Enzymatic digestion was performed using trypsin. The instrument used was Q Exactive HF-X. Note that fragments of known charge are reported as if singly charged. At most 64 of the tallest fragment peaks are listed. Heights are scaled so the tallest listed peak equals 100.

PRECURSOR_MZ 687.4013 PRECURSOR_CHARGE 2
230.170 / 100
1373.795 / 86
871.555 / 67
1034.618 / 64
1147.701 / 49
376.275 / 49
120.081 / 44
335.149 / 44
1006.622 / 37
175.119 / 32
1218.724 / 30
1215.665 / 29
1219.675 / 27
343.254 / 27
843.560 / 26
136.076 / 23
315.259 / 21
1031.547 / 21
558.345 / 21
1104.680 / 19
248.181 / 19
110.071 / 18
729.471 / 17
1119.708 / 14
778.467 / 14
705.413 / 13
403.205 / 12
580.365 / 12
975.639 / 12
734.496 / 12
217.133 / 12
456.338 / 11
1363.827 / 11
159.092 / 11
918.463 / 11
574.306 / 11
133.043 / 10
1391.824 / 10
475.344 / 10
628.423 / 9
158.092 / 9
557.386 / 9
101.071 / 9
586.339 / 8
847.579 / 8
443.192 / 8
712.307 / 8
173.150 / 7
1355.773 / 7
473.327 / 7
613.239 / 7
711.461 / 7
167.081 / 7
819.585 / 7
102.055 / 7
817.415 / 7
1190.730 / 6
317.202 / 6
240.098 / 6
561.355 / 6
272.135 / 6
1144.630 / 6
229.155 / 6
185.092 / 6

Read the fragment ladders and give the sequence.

For precursor m/z 687.4013 and charge 2+: neutral mass 1372.788 Da.

Series: y; read from: C-terminus; start: water plus a proton (19.018):
y1 175.119: +156.101 = R
y3 403.205: +228.086 = a gap that may be M + P, or N + N (this step gives no order)
y? 817.415: +414.210 = unidentified residues
y? 918.463: +101.048 = T
y? 1031.547: +113.084 = L/I
Step from the final y ion to the whole peptide (MH+): 342.25 = L/I with the terminal +229.16

b series, N-terminal end first, starting from the mass of a proton (1.007):
b1 343.254: +342.247 = L/I with the terminal +229.16
b2 456.338: +113.084 = L/I
b3 557.386: +101.048 = T
b4 628.423: +71.037 = A
b5 729.471: +101.048 = T

Joining the ladders at b 729.471 and y 403.205: 242.13 = a gap that may be E + L/I (this step gives no order)

That gives [+229.1629]-LLTAT[242.13][228.086]R; these steps do not settle the rest. L = Leu or Ile.

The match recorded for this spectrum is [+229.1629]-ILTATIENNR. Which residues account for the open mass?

The gap of 242.13 is IE, calculated 242.127.
The gap of 228.086 is NN, calculated 228.086.
Total: 1372.788 Da calculated, 1372.788 Da from the precursor.

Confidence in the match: 99%
Assignments:
| m/z | ion |
|---|---|
| 102.055 | immonium E |
| 158.092 | y1-NH3 |
| 175.119 | y1 |
| 230.170 | intact tag |
| 272.135 | y2-NH3 |
| 315.259 | a1 |
| 343.254 | b1 |
| 403.205 | y3 |
| 456.338 | b2 |
| 557.386 | b3 |
| 628.423 | b4 |
| 711.461 | b5-H2O |
| 729.471 | b5 |
| 817.415 | y7 |
| 918.463 | y8 |
| 1031.547 | y9 |
| 1373.795 | p |